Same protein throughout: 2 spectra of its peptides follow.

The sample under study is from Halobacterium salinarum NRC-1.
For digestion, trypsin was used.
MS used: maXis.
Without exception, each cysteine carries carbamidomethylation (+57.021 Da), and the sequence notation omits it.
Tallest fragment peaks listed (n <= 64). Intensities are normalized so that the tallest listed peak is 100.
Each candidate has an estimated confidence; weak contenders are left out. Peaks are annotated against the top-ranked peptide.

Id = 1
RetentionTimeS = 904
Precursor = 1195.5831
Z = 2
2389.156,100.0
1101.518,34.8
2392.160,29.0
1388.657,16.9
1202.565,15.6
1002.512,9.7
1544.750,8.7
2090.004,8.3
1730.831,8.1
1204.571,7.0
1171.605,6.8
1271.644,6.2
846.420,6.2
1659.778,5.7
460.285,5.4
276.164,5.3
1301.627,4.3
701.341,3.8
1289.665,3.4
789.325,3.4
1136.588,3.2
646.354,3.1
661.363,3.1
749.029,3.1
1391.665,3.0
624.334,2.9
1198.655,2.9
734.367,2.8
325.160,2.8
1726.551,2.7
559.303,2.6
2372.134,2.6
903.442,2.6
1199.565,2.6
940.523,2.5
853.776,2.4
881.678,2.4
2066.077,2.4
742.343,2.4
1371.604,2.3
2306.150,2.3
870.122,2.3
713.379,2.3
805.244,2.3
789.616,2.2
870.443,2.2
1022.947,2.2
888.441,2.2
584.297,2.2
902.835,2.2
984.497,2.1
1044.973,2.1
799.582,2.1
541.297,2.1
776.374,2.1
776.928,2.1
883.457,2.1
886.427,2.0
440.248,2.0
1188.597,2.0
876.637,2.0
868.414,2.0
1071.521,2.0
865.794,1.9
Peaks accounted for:
y2	276.164
y4	460.285
y6	646.354
y10	1101.518
y11	1202.565
y12	1301.627
y13	1388.657
y15	1544.750
y16	1659.778
y17	1730.831
b6	559.303
b9	846.420
b10	903.442
b11	1002.512
b13	1188.597
b14	1289.665
b6-H2O	541.297
b8-H2O	713.379
b11-H2O	984.497
b12-H2O	1071.521
b14-H2O	1271.644
Assignment: TTVTGVTADGVSVTPDNEGEIATR (confident, 99%)

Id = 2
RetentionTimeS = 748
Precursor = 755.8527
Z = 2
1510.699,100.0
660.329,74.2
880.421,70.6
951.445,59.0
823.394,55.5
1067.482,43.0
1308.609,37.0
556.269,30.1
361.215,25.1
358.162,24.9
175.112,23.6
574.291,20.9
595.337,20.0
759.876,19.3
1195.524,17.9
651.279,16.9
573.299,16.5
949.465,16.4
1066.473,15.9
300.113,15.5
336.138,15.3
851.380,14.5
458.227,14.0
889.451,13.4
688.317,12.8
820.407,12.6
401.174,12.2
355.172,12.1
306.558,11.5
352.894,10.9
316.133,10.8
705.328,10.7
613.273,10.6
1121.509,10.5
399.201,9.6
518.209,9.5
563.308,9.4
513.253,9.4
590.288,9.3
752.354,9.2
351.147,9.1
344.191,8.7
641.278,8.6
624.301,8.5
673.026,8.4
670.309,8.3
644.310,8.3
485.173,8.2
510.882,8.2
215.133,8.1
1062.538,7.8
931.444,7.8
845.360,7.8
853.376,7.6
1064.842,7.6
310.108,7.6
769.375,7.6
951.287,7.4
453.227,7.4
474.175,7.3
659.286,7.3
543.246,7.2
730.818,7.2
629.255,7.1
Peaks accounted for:
y3	361.215
y5	573.299
y6	660.329
y7	823.394
y8	880.421
y9	951.445
y10	1066.473
y11	1195.524
y12	1308.609
y13 2+	705.328
b7	688.317
b8	851.380
y3-NH3	344.191
y4-H2O	458.227
y5-NH3	556.269
b6-H2O	613.273
b7-H2O	670.309
p	1510.699
int. LED	358.162
Assignment: TTLEDAGYSPDSVR (confident, 99%)

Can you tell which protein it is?
Protein-export membrane protein SecD (secD, Q9HNR0).

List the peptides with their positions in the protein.
TTVTGVTADGVSVTPDNEGEIATR (62-85), TTLEDAGYSPDSVR (119-132).

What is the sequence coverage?
38 of the 509 residues, or 7%.